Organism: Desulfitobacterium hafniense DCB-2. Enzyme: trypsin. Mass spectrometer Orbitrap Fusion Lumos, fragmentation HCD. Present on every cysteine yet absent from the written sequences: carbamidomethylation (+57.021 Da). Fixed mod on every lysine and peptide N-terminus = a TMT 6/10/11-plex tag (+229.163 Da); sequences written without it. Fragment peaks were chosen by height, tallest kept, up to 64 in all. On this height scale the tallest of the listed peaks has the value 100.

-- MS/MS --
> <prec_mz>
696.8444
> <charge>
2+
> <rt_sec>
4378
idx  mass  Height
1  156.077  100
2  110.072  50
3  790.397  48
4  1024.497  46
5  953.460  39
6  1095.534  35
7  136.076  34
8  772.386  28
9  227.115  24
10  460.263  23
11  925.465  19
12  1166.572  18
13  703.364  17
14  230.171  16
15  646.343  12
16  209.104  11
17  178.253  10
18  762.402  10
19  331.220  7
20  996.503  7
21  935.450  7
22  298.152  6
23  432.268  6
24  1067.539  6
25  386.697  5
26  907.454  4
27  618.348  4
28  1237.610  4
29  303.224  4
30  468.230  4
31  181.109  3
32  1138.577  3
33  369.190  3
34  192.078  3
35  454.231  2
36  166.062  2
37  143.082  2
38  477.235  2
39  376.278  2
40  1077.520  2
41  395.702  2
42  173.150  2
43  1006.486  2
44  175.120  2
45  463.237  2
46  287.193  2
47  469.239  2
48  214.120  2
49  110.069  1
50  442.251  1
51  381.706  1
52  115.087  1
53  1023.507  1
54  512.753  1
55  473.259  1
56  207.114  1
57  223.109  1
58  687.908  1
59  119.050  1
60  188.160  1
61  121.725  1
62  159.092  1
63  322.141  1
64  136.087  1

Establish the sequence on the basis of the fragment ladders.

The 2+ precursor at m/z 696.8444 corresponds to a neutral mass of 1391.674 Da.

We read the y series from the C-terminus, starting from water plus a proton (19.018):
y1 156.077: +137.059 = H
y2 227.115: +71.038 = A
y3 298.152: +71.037 = A
y4 369.190: +71.038 = A
Step from the last y ion to MH+: 1023.49 = unidentified residues

The b-ion series, read from the N-terminus, with a start of 1.007 (one proton):
b1 331.220: +330.213 = T with the terminal +229.16
b2 460.263: +129.043 = E
b3 646.343: +186.080 = W
b4 703.364: +57.021 = G
b5 790.397: +87.033 = S
b6 953.460: +163.063 = Y
b7 1024.497: +71.037 = A
b8 1095.534: +71.037 = A
b9 1166.572: +71.038 = A
b10 1237.610: +71.038 = A
Interval from the last b ion to the full peptide (MH+ less H2O): 137.06 = H

The peptide assignment is TEWGSYAAAAH, for which the calculated mass is 1391.667 Da.

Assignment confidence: 0.99
Assignments: y1 at 156.077, H immonium at 110.072, b5 at 790.397, b7 at 1024.497, b6 at 953.460, b8 at 1095.534, Y immonium at 136.076, b5-H2O at 772.386, y2 at 227.115, b2 at 460.263, a6 at 925.465, b9 at 1166.572, b4 at 703.364, intact tag at 230.171, b3 at 646.343, y2-H2O at 209.104, a5 at 762.402, b1 at 331.220, a7 at 996.503, b6-H2O at 935.450, y3 at 298.152, a2 at 432.268, a8 at 1067.539, a3 at 618.348, b10 at 1237.610, a1 at 303.224, a9 at 1138.577, y4 at 369.190, AA internal at 143.082, b8-H2O at 1077.520, b7-H2O at 1006.486, AAA internal at 214.120, b2-H2O at 442.251, AA-CO internal at 115.087, W immonium at 159.092, SYA internal at 322.141